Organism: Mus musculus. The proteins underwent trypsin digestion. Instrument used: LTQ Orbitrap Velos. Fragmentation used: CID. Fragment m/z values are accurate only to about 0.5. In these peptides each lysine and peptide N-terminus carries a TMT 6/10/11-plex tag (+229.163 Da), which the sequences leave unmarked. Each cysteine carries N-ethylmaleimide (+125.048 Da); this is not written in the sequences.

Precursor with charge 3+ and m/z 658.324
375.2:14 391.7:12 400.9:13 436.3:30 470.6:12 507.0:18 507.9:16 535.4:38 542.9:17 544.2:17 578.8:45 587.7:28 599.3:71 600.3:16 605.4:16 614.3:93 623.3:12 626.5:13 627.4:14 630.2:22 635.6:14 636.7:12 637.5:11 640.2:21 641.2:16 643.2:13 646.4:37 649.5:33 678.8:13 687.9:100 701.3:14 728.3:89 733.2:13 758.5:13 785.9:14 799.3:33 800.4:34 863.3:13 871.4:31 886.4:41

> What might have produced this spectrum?
SAPDTVASESAEPVCR
Confidence: 0.99

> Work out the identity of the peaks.
535.4 (b9-18^2) | 544.2 (b9^2) | 587.7 (b10^2 or y10^2) | 599.3 (y4) | 614.3 (b11-18^2) | 623.3 (b11^2) | 701.3 (b5) | 728.3 (y5) | 785.9 (b14^2) | 799.3 (y6) | 800.4 (b6) | 871.4 (b7) | 886.4 (y7)

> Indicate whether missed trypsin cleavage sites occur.
Zero missed sites.

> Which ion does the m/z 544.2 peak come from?
m/z 544.2, ion b9^2, the first 9 residues (SAPDTVASE), charge 2+.